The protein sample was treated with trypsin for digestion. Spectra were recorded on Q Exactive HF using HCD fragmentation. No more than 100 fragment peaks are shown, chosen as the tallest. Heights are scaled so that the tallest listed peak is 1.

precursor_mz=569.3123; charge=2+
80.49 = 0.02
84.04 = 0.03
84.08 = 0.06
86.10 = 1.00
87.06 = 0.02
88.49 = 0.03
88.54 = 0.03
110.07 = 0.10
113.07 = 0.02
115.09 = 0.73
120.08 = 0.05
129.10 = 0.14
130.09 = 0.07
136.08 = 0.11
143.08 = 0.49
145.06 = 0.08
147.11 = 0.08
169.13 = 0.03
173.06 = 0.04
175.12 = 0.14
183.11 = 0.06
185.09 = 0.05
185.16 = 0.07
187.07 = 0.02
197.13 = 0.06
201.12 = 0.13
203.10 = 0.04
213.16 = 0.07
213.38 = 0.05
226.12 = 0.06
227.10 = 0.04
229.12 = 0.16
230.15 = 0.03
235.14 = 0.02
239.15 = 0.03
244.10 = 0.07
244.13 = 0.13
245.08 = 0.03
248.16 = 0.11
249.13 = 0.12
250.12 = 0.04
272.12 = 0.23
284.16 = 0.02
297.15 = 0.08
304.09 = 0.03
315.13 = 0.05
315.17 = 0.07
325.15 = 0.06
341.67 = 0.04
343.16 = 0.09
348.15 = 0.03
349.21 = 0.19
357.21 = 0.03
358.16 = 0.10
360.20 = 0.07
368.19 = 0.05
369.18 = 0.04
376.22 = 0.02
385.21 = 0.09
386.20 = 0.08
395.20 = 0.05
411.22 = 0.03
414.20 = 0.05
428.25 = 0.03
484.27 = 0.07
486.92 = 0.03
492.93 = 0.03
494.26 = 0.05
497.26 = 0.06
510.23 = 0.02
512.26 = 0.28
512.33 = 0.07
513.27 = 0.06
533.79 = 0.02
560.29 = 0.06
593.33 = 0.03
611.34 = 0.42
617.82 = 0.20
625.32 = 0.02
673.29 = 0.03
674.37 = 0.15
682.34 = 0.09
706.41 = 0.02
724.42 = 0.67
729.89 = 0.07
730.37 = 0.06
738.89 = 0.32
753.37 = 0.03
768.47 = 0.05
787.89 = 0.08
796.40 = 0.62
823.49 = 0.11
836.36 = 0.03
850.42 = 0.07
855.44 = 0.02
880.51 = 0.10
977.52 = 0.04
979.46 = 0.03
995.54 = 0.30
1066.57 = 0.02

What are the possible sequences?
#1 AAN[Deamidated]GVIVYTTK - near certain

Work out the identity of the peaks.
84.08 is imm K-NH3; 86.10 is imm L/I; 115.09 is a2; 129.10 is y1-H2O; 130.09 is y1-NH3; 136.08 is imm Y; 143.08 is b2; 145.06 is int. N[Deamidated]G-CO; 147.11 is y1; 173.06 is int. N[Deamidated]G; 185.09 is int. TT-H2O; 185.16 is int. VI-CO; 187.07 is int. AN[Deamidated]; 203.10 is int. TT; 213.16 is int. VI; 230.15 is y2-H2O; 248.16 is y2; 272.12 is int. N[Deamidated]GV; 315.13 is b4; 343.16 is int. AN[Deamidated]GV; 349.21 is y3; 376.22 is int. IVY; 385.21 is int. N[Deamidated]GVI; 386.20 is a5; 414.20 is b5; 494.26 is y4-H2O; 533.79 is y10(2+); 593.33 is y5-H2O; 611.34 is y5; 706.41 is y6-H2O; 724.42 is y6; 823.49 is y7; 880.51 is y8; 977.52 is y9-H2O; 995.54 is y9; 1066.57 is y10

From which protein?
SusC/RagA family protein (CJ263_00730, A0A223V0P4, Maribacter cobaltidurans), residues 244 to 254 (other genes whose proteins hold it: 1).

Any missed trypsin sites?
None present.

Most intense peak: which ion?
m/z 86.10: imm L/I, the immonium ion of leucine or isoleucine.

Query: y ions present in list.
y1, y2, y3, y5, y6, y7, y8, y9 and y10.